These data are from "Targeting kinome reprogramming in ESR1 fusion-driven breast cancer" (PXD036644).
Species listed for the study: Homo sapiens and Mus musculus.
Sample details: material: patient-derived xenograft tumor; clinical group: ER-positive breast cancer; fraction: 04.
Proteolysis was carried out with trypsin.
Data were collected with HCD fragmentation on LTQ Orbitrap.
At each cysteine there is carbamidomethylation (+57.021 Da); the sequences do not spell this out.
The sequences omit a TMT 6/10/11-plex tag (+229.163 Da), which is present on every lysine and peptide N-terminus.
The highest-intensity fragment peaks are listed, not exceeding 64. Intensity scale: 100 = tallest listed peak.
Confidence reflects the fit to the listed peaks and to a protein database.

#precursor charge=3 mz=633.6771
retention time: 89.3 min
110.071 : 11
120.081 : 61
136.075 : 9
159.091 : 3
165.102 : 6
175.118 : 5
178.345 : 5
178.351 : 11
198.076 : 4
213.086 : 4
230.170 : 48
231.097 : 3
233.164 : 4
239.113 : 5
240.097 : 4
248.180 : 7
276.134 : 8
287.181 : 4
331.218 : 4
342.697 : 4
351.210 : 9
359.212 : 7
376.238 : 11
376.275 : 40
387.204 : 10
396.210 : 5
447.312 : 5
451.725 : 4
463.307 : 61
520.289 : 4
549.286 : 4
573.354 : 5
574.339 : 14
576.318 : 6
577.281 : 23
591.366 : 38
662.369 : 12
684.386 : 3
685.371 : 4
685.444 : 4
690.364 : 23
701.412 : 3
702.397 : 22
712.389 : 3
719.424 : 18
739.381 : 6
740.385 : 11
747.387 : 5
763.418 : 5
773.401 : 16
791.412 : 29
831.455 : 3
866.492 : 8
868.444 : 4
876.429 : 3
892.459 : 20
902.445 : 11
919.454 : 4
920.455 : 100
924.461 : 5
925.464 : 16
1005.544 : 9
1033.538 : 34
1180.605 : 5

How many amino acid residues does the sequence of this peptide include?
The peptide is 11 residues long.

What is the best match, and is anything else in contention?
EW(+31.99)LTELFQQSK
Assignment confidence: 90%
Also possible: n/a

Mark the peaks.
mz,ion
120.08,immonium F
159.09,immonium W
213.09,int TE-H2O
230.17,cleaved tag
231.10,int TE
276.13,int FQ
287.18,y3-H2O++
331.22,a1
351.21,y4-H2O++
359.21,b1
376.28,y1
463.31,y2
549.29,a2
573.35,y3-H2O
574.34,y3-NH3
577.28,b2
591.37,y3
662.37,a3
690.36,b3
701.41,y4-H2O
702.40,y4-NH3
719.42,y4
763.42,a4
773.40,b4-H2O
791.41,b4
866.49,y5
892.46,a5
902.45,b5-H2O
920.46,b5
1005.54,a6
1033.54,b6
1180.61,b7

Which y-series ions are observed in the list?
y1, y2, y3, y4 and y5.

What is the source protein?
Eukaryotic translation initiation factor 4 gamma 2 (EIF4G2, P78344, Homo sapiens), residues 688 to 698 (other genes whose proteins hold it: 1).

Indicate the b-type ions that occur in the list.
b1, b2, b3, b4, b5, b6 and b7.